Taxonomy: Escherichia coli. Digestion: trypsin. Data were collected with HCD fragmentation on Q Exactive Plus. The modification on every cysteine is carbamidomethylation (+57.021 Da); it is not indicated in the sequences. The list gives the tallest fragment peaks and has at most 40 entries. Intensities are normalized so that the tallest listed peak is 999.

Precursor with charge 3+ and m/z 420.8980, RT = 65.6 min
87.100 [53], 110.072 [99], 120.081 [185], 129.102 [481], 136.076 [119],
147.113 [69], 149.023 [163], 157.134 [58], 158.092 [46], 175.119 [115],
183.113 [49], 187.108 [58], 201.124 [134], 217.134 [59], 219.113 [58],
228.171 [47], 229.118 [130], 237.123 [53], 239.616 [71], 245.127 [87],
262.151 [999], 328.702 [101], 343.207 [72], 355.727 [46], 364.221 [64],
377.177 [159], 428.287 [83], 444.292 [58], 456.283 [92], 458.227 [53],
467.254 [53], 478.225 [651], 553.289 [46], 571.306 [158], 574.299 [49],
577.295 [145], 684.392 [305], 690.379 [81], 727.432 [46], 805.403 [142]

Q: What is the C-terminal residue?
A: It is arginine (R).

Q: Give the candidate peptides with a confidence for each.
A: LDVKDIVTDSR, 99%

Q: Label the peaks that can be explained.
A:
y1-NH3	158.092
y1	175.119
a2	201.124
internal VK	228.171
b2	229.118
y4++	239.616
y2-NH3	245.127
y2	262.151
y3	377.177
a4	428.287
b4	456.283
internal DVKD	458.227
y8++	467.254
y4	478.225
b5	571.306
y10++	574.299
y5	577.295
b6	684.392
y6	690.379
y7	805.403

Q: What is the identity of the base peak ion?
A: The ion observed at m/z 262.151 is y2. It represents the last 2 residues (SR), charge 1+.